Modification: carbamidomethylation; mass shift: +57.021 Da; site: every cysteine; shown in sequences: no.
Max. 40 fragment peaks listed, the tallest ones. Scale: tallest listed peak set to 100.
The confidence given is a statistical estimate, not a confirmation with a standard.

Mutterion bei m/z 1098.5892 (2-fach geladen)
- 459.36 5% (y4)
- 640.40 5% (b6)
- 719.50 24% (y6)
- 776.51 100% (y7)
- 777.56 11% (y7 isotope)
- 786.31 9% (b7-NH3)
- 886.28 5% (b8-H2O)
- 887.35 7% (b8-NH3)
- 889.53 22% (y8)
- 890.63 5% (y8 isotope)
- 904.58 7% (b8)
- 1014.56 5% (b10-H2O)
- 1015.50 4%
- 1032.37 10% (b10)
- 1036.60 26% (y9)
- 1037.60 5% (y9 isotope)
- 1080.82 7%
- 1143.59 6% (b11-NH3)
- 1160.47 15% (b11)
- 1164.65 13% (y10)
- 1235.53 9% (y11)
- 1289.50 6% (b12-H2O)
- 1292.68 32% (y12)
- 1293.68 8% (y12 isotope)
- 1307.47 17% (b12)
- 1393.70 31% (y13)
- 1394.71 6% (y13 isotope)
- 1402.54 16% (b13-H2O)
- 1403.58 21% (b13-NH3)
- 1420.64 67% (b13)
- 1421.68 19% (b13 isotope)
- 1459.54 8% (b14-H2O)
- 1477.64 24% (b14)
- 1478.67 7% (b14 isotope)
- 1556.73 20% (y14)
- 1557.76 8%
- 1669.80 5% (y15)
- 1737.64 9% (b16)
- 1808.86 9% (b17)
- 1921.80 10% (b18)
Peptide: LANDLLYTGAQFLGPYALQK
Confidence: very high
Mods: none; Theoretical neutral mass: 2195.1627 Da; Share of listed intensity explained: 97%; Measured neutral mass: 2195.164 Da

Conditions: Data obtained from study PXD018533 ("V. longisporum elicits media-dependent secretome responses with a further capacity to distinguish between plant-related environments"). organism=Verticillium longisporum. The study compares the secreted proteins (exoproteome) of the vascular plant pathogen Verticillium longisporum grown in different media, including non-plant media, pectin-rich simulated xylem medium and xylem sap extracted from Brassica napus. Pre-grown mycelium was shifted into each medium for four days, and supernatant proteins were analysed by gel-based label-free LC-MS/MS. Supernatant proteins precipitated with TCA/acetone, separated by 12% SDS-PAGE, lanes cut into ten slices, in-gel trypsin digestion; C18 PepMap nano-LC with LTQ Velos Pro MS/MS; Proteome Discoverer Sequest/Mascot search, spectral counting. Sample details: strain: Vl43; material: culture supernatant (exoproteome); medium: simulated xylem medium; time: 4 days in test medium after 4 days pre-culture. Peptides were generated by digestion with trypsin. These are CID spectra acquired on LTQ Orbitrap Velos. MS2 resolution: low (0.5 m/z tolerance).